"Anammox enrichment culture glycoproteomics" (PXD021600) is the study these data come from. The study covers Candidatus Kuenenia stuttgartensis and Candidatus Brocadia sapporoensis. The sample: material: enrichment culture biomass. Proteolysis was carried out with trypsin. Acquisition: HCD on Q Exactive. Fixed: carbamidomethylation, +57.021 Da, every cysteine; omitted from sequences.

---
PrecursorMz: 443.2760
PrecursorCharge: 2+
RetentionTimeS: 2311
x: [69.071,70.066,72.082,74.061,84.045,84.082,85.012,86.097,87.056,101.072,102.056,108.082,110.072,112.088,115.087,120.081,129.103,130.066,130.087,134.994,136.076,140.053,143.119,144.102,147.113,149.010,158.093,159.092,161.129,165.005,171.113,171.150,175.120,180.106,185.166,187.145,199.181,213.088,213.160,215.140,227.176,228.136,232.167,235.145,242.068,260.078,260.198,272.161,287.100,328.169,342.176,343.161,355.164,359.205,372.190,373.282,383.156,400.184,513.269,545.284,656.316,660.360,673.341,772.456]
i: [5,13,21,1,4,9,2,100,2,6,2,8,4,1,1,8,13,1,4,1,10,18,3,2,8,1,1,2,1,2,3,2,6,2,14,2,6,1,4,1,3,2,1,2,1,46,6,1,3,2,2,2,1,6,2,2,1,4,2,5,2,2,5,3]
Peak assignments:
m/z 86.097: imm L/I
m/z 129.103: y1-H2O
m/z 84.082: imm K-NH3
m/z 147.113: y1
m/z 260.198: y2
m/z 400.184: b4
m/z 130.087: y1-NH3
m/z 287.100: internal GND
m/z 171.113: b2
m/z 143.119: a2
m/z 772.456: y7
m/z 343.161: internal NDI
m/z 373.282: y3
m/z 513.269: b5
m/z 372.190: a4
m/z 87.056: imm N
m/z 383.156: b4-NH3
Putative IDs:
1. IGNDIIIK - 99%
Modified residues: none | Calculated mass: 884.5331 Da | Matched intensity: 42% | Bond coverage: 6 of 7 | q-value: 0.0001